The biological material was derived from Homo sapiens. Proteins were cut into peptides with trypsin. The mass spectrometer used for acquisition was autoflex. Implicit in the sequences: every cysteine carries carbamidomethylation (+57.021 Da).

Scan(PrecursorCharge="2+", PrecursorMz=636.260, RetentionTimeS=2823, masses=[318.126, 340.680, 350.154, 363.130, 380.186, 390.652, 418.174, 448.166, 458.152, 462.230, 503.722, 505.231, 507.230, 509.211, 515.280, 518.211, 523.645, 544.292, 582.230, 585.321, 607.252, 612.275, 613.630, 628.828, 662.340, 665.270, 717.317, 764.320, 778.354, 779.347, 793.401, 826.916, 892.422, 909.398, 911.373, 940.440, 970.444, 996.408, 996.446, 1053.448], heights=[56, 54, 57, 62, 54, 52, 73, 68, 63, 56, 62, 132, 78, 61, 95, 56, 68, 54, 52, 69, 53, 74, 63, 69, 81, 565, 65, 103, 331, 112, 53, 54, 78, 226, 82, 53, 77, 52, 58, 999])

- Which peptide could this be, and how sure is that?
  SMGSMICGWDK
Match confidence: 99%

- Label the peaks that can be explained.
  1053.45: y9; 665.27: y5; 778.35: y6; 909.40: y7; 505.23: y4; 363.13: b4; 996.45: y8; 607.25: b6

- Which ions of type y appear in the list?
  y4, y5, y6, y7, y8 and y9.